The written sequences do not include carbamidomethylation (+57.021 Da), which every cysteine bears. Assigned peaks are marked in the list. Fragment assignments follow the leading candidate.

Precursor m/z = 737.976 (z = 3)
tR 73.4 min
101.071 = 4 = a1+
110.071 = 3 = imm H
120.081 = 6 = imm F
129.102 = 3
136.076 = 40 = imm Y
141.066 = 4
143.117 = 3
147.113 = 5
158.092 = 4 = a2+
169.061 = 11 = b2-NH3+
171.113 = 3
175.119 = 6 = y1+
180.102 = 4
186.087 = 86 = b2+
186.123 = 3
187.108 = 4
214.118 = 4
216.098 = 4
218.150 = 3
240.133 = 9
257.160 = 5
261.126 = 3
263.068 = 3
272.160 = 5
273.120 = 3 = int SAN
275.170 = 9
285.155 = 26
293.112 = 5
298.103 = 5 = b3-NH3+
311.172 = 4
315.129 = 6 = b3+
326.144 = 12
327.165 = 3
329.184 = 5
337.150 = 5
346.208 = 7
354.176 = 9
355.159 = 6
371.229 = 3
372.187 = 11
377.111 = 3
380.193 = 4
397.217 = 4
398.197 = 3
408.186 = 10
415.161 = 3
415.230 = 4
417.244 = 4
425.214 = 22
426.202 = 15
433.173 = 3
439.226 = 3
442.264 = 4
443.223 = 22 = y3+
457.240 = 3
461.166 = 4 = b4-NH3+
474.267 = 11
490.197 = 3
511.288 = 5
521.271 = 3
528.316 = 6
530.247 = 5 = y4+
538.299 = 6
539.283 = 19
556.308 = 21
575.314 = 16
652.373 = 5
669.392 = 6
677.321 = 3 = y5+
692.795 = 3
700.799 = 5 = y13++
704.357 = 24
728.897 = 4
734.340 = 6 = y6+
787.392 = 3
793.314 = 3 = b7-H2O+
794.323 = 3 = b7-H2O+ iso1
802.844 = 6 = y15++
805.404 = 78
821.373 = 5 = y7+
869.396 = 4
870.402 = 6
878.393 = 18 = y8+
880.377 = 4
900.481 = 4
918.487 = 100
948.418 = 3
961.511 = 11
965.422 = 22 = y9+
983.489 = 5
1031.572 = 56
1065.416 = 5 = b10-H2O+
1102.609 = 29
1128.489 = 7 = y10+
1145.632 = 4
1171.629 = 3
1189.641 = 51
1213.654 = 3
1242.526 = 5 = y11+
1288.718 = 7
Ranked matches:
* QGEYEGFSANYSGSGFSHMR via the M+1 peak 85%
* something else 15%
Modified residues: none; Theoretical neutral mass: 2209.9123 Da; Bond coverage: 14 of 19; Observed mass: 2210.906 Da (M+1 peak)
Likely also present: ANVSAIITETGAAGAK, charge 2, m/z 737.40; its peaks: y1+ 147.113, y2+ 218.150, y3+ 275.170, b3+ 285.155, y4+ 346.208, b4+ 372.187, y5+ 417.244, y6+ 474.267, b6+ 556.308, y7+ 575.314, b7+ 669.392, y8+ 704.357, y9+ 805.404, y10+ 918.487, y11+ 1031.572, y12+ 1102.609, y13+ 1189.641, y14+ 1288.718

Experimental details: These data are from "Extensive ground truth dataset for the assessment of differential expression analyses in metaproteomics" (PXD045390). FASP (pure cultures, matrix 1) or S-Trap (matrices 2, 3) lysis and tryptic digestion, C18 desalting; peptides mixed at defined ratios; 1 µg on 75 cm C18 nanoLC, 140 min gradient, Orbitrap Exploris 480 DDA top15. The digest was prepared with trypsin. The instrument was Orbitrap Exploris 480, and the fragmentation method was HCD.